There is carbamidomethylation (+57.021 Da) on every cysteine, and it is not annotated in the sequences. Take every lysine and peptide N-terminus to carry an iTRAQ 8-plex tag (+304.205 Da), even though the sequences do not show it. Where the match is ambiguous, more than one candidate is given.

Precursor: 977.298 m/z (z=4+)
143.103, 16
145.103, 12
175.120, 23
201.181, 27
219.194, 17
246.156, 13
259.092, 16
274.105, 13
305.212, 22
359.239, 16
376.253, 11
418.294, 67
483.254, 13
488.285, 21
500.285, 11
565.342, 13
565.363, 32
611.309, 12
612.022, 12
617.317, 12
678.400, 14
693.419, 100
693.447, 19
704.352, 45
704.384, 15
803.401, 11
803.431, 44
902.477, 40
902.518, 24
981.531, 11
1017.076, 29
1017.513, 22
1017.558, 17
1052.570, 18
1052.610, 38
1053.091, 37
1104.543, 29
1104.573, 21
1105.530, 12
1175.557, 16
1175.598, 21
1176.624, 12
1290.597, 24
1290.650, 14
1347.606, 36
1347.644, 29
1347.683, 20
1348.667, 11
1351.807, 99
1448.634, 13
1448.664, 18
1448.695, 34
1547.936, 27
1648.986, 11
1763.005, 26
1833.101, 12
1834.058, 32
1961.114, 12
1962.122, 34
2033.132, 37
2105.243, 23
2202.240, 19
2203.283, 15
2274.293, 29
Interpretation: LFQPEKPVTNAQAAVALATGDASDVVSEELAR
Probability: 99%
Runners-up: none
Modifications: only the fixed ones
Molecular formula: C157[13C]14H281N45[15N]2O56
Theoretical neutral mass: 3905.0996 Da
Measured neutral mass: 3905.163 Da
Identified fragments:
175.120	y1
246.156	y2
359.239	y3
488.285	y4
617.317	y5
704.352	y6
803.431	y7
902.477	y8
1017.513	y9
1104.543	y10
1175.598	y11
1290.597	y12
1347.644	y13
1448.695	y14
418.294	b1
565.363	b2
693.419	b3
1351.807	b6
1547.936	b8
1648.986	b9
1763.005	b10
1834.058	b11
1962.122	b12
2033.132	b13
1017.076	b13++
1052.610	b14++
2203.283	b15
2274.293	b16
259.092	internal EE
483.254	internal PVTNA
611.309	internal PVTNAQ
305.212	tag ion

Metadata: Organism(s): Arachis hypogaea. Experimental condition: run type: fraction series; material: shell; extract: high-pH reversed-phase peptide fraction; itraq channels: mixed treatment conditions. The proteins had been digested by trypsin. Spectra were acquired on TripleTOF 5600.